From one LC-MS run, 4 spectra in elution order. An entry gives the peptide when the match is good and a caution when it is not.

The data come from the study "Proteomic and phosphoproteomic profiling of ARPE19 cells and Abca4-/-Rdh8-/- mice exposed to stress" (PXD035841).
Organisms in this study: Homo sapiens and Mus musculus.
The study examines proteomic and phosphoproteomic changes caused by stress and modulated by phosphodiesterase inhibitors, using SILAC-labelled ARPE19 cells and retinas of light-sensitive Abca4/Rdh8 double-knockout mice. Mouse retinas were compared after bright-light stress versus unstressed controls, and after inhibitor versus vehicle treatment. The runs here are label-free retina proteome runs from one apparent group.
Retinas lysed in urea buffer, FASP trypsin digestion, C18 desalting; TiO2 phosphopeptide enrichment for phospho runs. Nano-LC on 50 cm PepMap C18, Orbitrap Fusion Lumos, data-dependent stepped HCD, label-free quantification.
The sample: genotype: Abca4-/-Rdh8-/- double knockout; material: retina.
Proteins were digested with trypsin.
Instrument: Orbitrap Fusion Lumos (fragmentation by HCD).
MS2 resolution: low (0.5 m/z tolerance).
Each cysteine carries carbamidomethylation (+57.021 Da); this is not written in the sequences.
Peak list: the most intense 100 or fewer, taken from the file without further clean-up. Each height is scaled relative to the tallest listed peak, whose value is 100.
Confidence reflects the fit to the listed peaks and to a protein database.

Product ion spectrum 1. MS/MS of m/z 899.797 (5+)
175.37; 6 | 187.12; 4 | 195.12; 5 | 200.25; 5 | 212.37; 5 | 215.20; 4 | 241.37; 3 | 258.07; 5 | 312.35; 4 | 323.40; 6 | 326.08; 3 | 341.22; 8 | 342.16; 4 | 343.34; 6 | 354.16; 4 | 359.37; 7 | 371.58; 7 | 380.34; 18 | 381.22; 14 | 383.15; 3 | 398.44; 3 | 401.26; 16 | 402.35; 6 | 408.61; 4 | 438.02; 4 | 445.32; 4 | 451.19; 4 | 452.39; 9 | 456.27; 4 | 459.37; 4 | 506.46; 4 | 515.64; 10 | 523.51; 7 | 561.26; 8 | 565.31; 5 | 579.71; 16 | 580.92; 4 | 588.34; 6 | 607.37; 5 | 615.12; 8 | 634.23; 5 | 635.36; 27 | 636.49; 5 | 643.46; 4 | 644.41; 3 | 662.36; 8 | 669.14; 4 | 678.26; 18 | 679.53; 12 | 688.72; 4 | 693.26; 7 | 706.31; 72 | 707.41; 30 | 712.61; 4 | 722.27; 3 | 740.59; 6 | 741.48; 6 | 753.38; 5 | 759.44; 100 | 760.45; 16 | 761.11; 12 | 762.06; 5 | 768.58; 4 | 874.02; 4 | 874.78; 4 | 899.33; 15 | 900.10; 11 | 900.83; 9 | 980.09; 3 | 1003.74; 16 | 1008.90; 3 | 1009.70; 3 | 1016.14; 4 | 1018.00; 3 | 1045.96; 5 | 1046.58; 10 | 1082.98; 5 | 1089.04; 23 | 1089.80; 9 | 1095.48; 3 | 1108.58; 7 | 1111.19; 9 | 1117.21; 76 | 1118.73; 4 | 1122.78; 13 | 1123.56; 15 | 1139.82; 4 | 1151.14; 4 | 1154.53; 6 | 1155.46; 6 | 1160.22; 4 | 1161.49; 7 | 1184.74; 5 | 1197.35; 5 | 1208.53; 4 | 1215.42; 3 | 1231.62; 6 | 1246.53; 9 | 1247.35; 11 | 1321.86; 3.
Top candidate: RADYEAPPQEAGVQCSCQHHAVWEEAQETLAADPTCPER at M+1
Assignment confidence: 70%
Lower-ranked matches: RADYEAPPQ[+0.9840]EAGVQCSCQHHAVWEEAQETLAADPTCPER - 10%
The 1 Da shift has two readings: isotope or deamidation.
Observed mass: 4493.949 Da (M+1 peak)
Peaks accounted for (first sequence):
200.25,a2+
343.34,b3+
380.34,y6++
401.26,y3+
561.26,y4+
579.71,b10++
635.36,b5+
636.49,b5+ M+1
662.36,y5+
706.31,b6+
707.41,b6+ M+1
759.44,y6+
760.45,y6+ M+1
1089.04,b28+++
1122.78,b29+++
1246.53,b22++

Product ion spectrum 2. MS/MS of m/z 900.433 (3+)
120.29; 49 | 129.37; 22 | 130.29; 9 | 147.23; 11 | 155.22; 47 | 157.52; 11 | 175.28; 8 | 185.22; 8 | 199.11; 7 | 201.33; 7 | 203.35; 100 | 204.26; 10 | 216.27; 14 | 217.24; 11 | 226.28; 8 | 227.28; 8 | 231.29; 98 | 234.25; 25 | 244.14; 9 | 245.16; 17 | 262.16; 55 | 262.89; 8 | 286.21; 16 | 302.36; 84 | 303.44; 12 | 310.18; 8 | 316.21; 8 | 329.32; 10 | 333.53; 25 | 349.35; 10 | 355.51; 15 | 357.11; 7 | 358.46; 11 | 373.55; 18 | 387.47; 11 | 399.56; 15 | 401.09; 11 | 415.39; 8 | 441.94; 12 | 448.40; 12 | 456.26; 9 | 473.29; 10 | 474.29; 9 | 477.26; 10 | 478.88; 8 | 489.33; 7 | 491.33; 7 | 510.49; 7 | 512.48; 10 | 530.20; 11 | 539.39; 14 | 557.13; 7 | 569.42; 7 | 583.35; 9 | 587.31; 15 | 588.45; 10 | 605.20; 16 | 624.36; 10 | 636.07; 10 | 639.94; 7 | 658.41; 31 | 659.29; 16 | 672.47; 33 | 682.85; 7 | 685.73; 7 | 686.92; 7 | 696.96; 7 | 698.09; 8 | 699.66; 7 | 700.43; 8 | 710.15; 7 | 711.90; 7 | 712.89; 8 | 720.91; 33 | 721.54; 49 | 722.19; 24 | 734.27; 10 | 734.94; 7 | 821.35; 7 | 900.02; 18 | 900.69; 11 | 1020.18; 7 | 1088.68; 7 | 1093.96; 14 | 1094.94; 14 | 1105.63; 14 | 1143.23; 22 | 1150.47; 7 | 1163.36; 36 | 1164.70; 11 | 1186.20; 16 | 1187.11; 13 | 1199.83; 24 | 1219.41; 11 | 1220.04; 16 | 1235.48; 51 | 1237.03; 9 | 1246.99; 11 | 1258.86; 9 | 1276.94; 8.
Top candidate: FNIDGNNERPTPPPN[+0.9840]VDYPLDGEK
Assignment confidence: 75%
Lower-ranked matches: FNIDGNNERPTPPPNVDYPLDGEK at M+1 - 5%
The 1 Da shift has two readings: isotope or deamidation.
Observed mass: 2698.277 Da
Peaks accounted for (first sequence):
120.29,imm(F)
147.23,y1+
234.25,a2+
244.14,b2-H2O+
245.16,b2-NH3+
262.16,b2+
316.21,y3-NH3+
357.11,b3-H2O+
448.40,y4+
473.29,b4-NH3+
624.36,y11++
658.41,y6+
659.29,y6+ M+1
721.54,y13++
821.35,y7+
1020.18,y18++
1105.63,y20++
1150.47,y10+
1163.36,y21++
1220.04,y22++
1276.94,y23++ or b23++

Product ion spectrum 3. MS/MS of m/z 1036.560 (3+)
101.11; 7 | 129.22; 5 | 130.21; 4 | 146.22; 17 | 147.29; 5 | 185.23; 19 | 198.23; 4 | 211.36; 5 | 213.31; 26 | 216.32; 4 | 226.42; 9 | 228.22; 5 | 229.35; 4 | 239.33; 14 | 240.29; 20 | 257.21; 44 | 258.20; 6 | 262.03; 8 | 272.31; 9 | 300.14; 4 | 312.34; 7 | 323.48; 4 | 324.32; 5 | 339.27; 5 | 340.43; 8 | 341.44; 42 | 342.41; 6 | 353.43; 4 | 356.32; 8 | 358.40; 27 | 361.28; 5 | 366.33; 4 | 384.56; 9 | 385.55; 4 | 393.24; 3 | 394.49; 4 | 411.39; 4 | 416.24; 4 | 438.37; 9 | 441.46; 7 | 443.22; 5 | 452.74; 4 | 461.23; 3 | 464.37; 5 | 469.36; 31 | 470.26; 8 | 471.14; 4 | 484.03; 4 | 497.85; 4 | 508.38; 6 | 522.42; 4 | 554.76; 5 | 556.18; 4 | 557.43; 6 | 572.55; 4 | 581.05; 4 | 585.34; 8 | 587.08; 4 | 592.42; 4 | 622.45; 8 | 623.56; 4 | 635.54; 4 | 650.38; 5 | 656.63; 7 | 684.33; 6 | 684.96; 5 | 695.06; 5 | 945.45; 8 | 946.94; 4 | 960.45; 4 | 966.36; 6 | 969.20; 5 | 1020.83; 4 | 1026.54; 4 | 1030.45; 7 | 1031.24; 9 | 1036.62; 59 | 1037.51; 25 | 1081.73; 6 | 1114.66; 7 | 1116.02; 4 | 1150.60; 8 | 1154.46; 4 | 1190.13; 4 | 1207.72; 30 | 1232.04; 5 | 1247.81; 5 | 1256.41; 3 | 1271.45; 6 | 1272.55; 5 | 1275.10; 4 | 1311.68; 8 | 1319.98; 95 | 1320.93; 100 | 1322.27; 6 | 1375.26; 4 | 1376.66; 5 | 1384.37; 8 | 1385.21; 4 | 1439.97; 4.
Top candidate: LVQQPQN[+0.9840]ASTFINRPALGILPPENFVDK
Assignment confidence: 65%
Lower-ranked matches: LVQQPQNASTFIN[+0.9840]RPALGILPPENFVDK - 10%; LVQQPQ[+0.9840]NASTFINRPALGILPPENFVDK - 5%
The peaks do not settle the modification site.
Organism: Mus musculus | Observed mass: 3106.658 Da
Peaks accounted for (first sequence):
185.23,a2+
213.31,b2+
262.03,y2+
341.44,b3+
361.28,y3+
469.36,b4+
470.26,b4+ M+1
508.38,y4+
622.45,y5+
945.45,y8+
969.20,b18++
1020.83,y18++
1114.66,y20++
1207.72,y22++
1319.98,y24++
1384.37,y25++

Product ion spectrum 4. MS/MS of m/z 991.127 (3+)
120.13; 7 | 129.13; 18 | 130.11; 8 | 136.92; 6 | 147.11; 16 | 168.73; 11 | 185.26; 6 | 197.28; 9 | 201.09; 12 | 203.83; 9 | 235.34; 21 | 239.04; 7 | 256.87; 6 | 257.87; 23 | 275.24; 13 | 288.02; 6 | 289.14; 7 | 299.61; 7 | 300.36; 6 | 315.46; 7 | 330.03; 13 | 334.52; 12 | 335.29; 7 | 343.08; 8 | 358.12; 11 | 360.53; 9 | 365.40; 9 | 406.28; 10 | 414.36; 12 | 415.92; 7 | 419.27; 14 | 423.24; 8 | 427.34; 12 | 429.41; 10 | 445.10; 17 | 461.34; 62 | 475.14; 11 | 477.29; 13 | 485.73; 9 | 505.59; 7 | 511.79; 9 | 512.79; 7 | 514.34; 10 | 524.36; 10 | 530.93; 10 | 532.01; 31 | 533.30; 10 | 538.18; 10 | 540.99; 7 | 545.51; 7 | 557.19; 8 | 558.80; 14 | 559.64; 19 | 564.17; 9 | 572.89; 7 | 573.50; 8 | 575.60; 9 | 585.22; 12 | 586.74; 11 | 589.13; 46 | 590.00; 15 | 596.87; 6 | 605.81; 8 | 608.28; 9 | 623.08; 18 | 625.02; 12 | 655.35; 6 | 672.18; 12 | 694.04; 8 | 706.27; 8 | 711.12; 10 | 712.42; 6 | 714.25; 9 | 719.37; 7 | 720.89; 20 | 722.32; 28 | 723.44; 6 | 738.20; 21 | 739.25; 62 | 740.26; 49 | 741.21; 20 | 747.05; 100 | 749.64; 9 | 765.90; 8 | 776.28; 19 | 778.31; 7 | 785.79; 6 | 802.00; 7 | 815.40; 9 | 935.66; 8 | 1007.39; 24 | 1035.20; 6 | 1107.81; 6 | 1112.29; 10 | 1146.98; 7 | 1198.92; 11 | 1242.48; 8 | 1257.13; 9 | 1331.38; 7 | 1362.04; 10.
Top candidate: SFVQNYPVVSIEDPFDQDDWGAWQK at M+1
Assignment confidence: 80%
Observed mass: 2970.359 Da (M+1 peak)
Peaks accounted for:
120.13,imm(F)
129.13,y1-H2O+
147.11,y1+
275.24,y2+
461.34,y3+
514.34,y4-H2O+
532.01,y4+
589.13,y5+
590.00,y5+ M+1
625.02,y10++
722.32,b6-NH3+
723.44,b6-NH3+ M+1
739.25,b6+
747.05,y12++
935.66,b8+